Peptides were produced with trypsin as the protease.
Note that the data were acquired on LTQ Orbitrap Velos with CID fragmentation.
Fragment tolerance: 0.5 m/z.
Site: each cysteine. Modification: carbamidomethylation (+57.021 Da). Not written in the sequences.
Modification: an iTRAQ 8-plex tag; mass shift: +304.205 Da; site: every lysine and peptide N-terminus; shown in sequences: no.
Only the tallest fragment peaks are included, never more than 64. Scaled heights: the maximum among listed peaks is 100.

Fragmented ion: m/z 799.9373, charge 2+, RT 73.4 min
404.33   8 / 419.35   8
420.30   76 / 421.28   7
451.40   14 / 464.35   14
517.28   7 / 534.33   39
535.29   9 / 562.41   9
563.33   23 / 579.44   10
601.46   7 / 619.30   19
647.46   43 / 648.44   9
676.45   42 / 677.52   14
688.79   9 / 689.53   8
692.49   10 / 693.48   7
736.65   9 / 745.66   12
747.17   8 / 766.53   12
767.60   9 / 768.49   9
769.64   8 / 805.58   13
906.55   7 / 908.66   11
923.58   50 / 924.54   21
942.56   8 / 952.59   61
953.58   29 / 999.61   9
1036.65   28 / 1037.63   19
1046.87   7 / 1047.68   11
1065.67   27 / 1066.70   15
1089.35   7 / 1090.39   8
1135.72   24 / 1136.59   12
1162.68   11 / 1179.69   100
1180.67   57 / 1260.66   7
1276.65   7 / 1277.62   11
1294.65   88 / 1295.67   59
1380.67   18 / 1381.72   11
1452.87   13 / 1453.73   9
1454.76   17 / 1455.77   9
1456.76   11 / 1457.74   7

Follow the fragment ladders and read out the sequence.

The precursor is at m/z 799.9373, its charge is 2+, and its neutral mass is 1597.860 Da.

y ladder, starting at 19.018 for water plus a proton, read from the C-terminus:
y 464.35: +445.33 = an unresolved gap
y 563.33: +98.98 = V
y 676.45: +113.12 = L/I
y 805.58: +129.13 = E
y 952.59: +147.01 = F
y 1065.67: +113.08 = L/I
y 1179.69: +114.02 = N
From the last y ion to the intact peptide (MH+): 419.18 = D with the terminal +304.21

b-ion series, N-terminus onward, starting at 1.007 (a proton):
b1 420.30: +419.29 = D with the terminal +304.21
b2 534.33: +114.03 = N
b3 647.46: +113.13 = L/I
b5 923.58: +276.12 = perhaps E + F, or E + M(+15.99), or L/I + Y (order unknown)
b6 1036.65: +113.07 = L/I
b7 1135.72: +99.07 = V
Last b ion to MH+ minus water: 445.14 = an unresolved gap

Putting the steps together: DNLFELV[gap 445.33]. This is not a full sequence. Any L could be I.

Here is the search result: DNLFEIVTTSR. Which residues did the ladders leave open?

445.33 Da is TTSR, whose residues add up to 445.228.
Its calculated mass is 1597.862 Da, and the precursor gives 1597.860.

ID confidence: 99%
Ion assignments: 464.35: y4; 563.33: y5; 676.45: y6; 805.58: y7; 952.59: y8; 1065.67: y9; 1179.69: y10; 420.30: b1; 534.33: b2; 647.46: b3; 923.58: b5; 1036.65: b6; 1135.72: b7; 1047.68: y9-H2O; 1162.68: y10-NH3; 517.28: b2-NH3; 906.55: b5-NH3; 766.53: a4; 421.28: b1 13C; 535.29: b2 13C; 648.44: b3 13C; 677.52: y6 13C; 924.54: b5 13C; 953.58: y8 13C; 1037.63: b6 13C; 1066.70: y9 13C; 1136.59: b7 13C; 1180.67: y10 13C